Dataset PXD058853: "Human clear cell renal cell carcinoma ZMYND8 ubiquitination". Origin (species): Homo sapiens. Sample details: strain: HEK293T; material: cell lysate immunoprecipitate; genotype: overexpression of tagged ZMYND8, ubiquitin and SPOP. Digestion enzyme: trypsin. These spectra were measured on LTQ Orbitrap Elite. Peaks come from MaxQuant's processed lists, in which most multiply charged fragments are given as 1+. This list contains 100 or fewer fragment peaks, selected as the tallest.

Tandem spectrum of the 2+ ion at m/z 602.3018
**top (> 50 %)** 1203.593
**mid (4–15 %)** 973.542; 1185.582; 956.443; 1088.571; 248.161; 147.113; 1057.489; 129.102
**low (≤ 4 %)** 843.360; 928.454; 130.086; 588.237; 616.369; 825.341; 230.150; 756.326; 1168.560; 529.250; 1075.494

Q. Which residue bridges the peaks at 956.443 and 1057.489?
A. The gap comes to 101.046. The residue that fits is threonine (T), residue mass 101.048.

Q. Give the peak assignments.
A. 147.113: y(1) +K; 248.161: y(2) +T; 616.369: y(6); 973.542: y(9) +SNR; 1088.571: y(10) +D; 588.237: b(5); 756.326: b(7) +PA; 843.360: b(8) +S; 956.443: b(9) +L; 1057.489: b(10) +T; 529.250: b(10)^2+; 129.102: y(1)-18; 130.086: y(1)-17; 230.150: y(2)-18; 825.341: b(8)-18; 928.454: a(9); 1203.593: precursor

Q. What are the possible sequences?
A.
  DDSNRPASLTK (confidence 99%)

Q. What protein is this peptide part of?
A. Bcl-2-associated transcription factor 1 (BCLAF1, Q9NYF8), residues 557 to 567.